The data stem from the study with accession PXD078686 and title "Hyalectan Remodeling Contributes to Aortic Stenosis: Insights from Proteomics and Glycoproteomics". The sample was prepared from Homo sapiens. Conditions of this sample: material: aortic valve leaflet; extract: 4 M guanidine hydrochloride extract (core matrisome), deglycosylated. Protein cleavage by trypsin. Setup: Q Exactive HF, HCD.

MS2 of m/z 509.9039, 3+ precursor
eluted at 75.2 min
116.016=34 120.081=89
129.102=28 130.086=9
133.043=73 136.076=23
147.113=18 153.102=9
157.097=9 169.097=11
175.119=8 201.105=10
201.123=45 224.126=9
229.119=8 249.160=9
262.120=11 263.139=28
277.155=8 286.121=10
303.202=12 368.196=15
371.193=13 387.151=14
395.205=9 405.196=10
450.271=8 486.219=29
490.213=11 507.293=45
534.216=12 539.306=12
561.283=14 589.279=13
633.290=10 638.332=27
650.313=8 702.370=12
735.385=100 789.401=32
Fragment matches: 147.113 -> y1 | 303.202 -> y3 | 450.271 -> y4 | 507.293 -> y5 | 638.332 -> y6 | 735.385 -> y7 | 368.196 -> y7++ | 157.097 -> b2 | 371.193 -> b4 | 486.219 -> b5 | 633.290 -> b6 | 130.086 -> y1-NH3 | 129.102 -> a2 | 262.120 -> internal-GFG | 286.121 -> internal-PMG | 387.151 -> internal-GVN[Deamidated]D | 490.213 -> internal-PMGFG | 589.279 -> internal-PMGFGV | 120.081 -> immonium F | 133.043 -> immonium C(cam)
Ranking:
#1 VGVN[Deamidated]DFC[Carbamidomethyl]PMGFGVK: fairly confident, 95%
Mods: deamidation on N4 and carbamidomethylation on C7
Calculated monoisotopic mass: 1526.6898 Da
Mass error: +0.1 ppm
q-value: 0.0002
Protein match: Biglycan (BGN, P21810)
Location: 315-328
Taxon: Homo sapiens
Observed mass: 1526.690 Da